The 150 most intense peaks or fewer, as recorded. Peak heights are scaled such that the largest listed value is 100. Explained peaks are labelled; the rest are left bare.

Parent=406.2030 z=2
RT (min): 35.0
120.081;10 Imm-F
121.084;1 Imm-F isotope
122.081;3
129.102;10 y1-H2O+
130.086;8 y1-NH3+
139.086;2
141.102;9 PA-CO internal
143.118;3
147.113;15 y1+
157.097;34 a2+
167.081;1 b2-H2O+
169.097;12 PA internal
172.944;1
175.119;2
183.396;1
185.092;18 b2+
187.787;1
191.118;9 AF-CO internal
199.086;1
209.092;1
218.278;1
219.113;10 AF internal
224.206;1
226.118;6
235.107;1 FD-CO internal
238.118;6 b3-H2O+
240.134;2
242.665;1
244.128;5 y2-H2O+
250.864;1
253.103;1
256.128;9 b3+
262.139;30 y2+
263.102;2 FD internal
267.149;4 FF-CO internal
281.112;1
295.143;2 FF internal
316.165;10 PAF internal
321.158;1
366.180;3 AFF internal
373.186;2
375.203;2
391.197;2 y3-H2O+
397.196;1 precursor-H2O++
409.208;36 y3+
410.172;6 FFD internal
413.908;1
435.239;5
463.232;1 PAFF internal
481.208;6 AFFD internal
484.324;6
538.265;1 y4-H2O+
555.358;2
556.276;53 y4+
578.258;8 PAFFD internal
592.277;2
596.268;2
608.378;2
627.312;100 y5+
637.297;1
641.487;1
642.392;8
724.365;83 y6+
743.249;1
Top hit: SPAFFDK, 99%
Formula: C39H54N8O11 | Calculated mass: 810.3912 Da | Explained intensity: 89% | Bonds covered: 6 of 6 | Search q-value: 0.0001 | Source protein: Glutamate--tRNA ligase (gltX, P67021) | Residues: 312-318 | Species: Staphylococcus aureus | Neutral mass: 810.391 Da | Order taken from the database: none

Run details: Sample from Staphylococcus aureus. Conditions of this sample: extract: insoluble protein fraction, trypsin digest. The sample was digested using trypsin. Instrument: Q Exactive.